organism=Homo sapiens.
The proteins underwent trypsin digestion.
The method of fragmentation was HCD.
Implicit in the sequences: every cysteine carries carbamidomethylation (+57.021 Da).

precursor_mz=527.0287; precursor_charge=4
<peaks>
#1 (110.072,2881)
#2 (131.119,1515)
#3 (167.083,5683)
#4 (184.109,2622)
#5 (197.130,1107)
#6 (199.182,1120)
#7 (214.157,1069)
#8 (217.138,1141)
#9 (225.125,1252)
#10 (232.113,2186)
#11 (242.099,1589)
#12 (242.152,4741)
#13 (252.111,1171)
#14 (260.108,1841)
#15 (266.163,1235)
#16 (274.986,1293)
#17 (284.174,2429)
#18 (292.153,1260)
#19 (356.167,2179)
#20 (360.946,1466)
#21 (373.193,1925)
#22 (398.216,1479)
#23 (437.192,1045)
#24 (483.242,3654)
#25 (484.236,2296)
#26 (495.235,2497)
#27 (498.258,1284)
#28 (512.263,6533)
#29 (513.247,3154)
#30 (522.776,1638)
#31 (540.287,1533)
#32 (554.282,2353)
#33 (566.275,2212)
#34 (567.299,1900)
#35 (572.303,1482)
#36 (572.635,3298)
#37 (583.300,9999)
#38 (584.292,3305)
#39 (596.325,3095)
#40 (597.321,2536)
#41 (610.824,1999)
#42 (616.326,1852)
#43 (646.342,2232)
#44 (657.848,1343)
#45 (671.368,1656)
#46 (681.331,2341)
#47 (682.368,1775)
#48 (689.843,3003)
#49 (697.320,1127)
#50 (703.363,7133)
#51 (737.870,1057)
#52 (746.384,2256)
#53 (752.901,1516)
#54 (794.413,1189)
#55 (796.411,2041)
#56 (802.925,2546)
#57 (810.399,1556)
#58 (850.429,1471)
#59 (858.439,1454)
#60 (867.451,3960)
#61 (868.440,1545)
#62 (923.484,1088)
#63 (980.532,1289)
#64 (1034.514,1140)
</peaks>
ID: QMLQLLM[Oxidation]NHLANVANNHK
Confidence: 99%
Runners-up: none
Formula: C89H149N29O26S2
Explained intensity: 67%
Bond coverage: 14 of 17
From protein: Rho GTPase-activating protein 26 (ARHGAP26, Q9UNA1)
Residues: 502-519
Protein's organism: Homo sapiens
Ion assignments: y2 (284.174) | y3 (398.216) | y4 (512.263) | y5 (583.300) | y5++ (292.153) | y6 (682.368) | y7 (796.411) | y8 (867.451) | y9 (980.532) | y11++ (616.326) | y12++ (689.843) | y13++ (746.384) | y14++ (802.925) | b2 (260.108) | b3 (373.193) | y2-H2O (266.163) | y4-NH3 (495.235) | y5-NH3 (566.275) | y8-NH3 (850.429) | y12-NH3++ (681.331) | y13-NH3++ (737.870) | y14-NH3++ (794.413) | y15-NH3++ (858.439) | b2-H2O (242.099) | b3-NH3 (356.167) | b4-H2O (483.242) | b5-H2O (596.325) | b9-H2O++ (554.282) | b10-H2O++ (610.824) | b11-H2O++ (646.342) | b12-H2O++ (703.363) | b13-H2O++ (752.901) | a2 (232.113) | p-NH3++++ (522.776) | int. LQ-CO (214.157) | int. LQ (242.152) | int. NH (252.111) | int. ANNH (437.192) | H immonium (110.072)